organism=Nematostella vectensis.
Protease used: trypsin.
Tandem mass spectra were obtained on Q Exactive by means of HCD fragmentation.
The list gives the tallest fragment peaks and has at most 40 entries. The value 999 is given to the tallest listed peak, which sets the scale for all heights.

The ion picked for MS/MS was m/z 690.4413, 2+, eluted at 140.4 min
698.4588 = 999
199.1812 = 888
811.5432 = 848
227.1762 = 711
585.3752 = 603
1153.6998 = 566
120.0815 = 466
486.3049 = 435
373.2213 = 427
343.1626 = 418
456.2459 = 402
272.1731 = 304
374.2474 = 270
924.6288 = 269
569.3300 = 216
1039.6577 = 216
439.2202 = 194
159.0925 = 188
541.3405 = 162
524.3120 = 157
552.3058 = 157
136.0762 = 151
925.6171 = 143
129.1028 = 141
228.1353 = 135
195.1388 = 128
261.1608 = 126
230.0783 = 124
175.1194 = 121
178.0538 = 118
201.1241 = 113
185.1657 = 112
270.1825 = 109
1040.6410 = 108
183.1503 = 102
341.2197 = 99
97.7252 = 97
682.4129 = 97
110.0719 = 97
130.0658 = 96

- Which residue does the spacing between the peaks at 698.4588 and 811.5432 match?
  Here the gap is 113.0844, a match for leucine or isoleucine (L/I) with its residue mass of 113.0841.

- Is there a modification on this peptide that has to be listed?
  No modifications to list.

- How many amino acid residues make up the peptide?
  Length: 12 residues.

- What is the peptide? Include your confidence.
  LLNDLLLVLTPR - 0.99

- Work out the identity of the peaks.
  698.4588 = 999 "y6"
199.1812 = 888 "a2"
811.5432 = 848 "y7"
227.1762 = 711 "b2"
585.3752 = 603 "y5"
1153.6998 = 566 "y10"
120.0815 = 466 "?"
486.3049 = 435 "y4"
373.2213 = 427 "y3"
343.1626 = 418 "internal-LND"
456.2459 = 402 "b4"
272.1731 = 304 "y2"
374.2474 = 270 "?"
924.6288 = 269 "y8"
569.3300 = 216 "b5"
1039.6577 = 216 "y9"
439.2202 = 194 "b4-NH3"
159.0925 = 188 "?"
541.3405 = 162 "a5"
524.3120 = 157 "?"
552.3058 = 157 "b5-NH3"
136.0762 = 151 "?"
925.6171 = 143 "?"
129.1028 = 141 "?"
228.1353 = 135 "internal-LN"
195.1388 = 128 "?"
261.1608 = 126 "?"
230.0783 = 124 "internal-ND"
175.1194 = 121 "y1"
178.0538 = 118 "?"
201.1241 = 113 "?"
185.1657 = 112 "?"
270.1825 = 109 "?"
1040.6410 = 108 "?"
183.1503 = 102 "?"
341.2197 = 99 "b3"
97.7252 = 97 "?"
682.4129 = 97 "b6"
110.0719 = 97 "?"
130.0658 = 96 "?"

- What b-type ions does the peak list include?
  b2, b3, b4, b5 and b6.

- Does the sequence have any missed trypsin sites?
  No missed cleavages.

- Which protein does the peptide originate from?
  Clathrin heavy chain (NEMVEDRAFT_v1g163153, A7RVC0), residues 1419 to 1430.

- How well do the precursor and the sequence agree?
  The deviation from the calculated m/z of 690.4347 is +9.6 ppm.